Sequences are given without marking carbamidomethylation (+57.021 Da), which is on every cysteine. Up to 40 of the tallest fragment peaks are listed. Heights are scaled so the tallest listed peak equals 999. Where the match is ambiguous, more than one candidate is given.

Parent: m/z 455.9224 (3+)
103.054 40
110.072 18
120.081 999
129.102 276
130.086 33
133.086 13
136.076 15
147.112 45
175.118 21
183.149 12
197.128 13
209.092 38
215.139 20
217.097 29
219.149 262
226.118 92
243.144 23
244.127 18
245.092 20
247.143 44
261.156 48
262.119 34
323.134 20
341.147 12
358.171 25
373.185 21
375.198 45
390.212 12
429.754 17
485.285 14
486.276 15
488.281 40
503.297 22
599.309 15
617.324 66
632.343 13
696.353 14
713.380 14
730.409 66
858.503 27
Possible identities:
- FVFNKIEINNK (0.99)
Modified residues: none
Elemental formula: C64H100N16O17
Monoisotopic mass: 1364.7452 Da
Cleavages seen: 8 of 10
Source protein: Interleukin-1 beta (IL1B, P01584)
Taxon: Homo sapiens
Fragment assignments: 120.081: Imm-F; 129.102: y1-H2O+; 130.086: y1-NH3+; 147.112: y1+; 219.149: a2+; 243.144: y2-H2O+; 244.127: y2-NH3+; 247.143: b2+; 261.156: y2+; 262.119: FN internal; 358.171: y3-NH3+; 375.198: y3+; 390.212: FNK internal; 429.754: y7++; 488.281: y4+; 503.297: FNKI internal; 599.309: y5-H2O+; 617.324: y5+; 713.380: y6-NH3+; 730.409: y6+; 858.503: y7+

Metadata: Sample species: Homo sapiens. Experimental condition: material: peripheral blood mononuclear cells; treatment: inflammatory stimulation plus dexamethasone; extract: cytoplasmic proteins. For digestion, trypsin was used. Frag. method: HCD.